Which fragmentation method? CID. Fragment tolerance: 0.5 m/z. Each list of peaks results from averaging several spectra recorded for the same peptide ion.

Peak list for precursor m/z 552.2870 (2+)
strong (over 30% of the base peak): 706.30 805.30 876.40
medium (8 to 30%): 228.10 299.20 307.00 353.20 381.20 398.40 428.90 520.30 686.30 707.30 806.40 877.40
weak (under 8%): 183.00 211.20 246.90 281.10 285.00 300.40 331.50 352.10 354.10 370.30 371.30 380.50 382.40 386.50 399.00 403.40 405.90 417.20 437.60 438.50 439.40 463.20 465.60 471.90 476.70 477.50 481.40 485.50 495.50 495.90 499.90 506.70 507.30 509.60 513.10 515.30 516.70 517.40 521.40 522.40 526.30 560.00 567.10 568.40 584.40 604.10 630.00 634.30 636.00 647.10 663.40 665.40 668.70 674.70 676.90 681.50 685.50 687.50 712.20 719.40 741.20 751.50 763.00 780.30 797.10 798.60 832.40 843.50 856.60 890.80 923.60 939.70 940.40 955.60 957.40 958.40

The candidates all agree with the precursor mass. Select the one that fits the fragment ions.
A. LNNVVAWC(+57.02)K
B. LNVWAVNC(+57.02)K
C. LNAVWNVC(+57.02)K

C (LNAVWNVC(+57.02)K). Matches (b and y ions) = 8 for A, 10 for B and 16 for C.

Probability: 99%
Identified fragments: 211.20: b2-17; 228.10: b2; 281.10: b3-18; 299.20: b3; 307.00: y2; 370.30: a4; 381.20: b4-17; 382.40: b4-17 isotope; 398.40: b4; 520.30: y4; 521.40: y4 isotope; 584.40: b5; 706.30: y5; 707.30: y5 isotope; 780.30: b7-17; 805.30: y6; 806.40: y6 isotope; 876.40: y7; 877.40: y7 isotope; 940.40: b8-17; 957.40: b8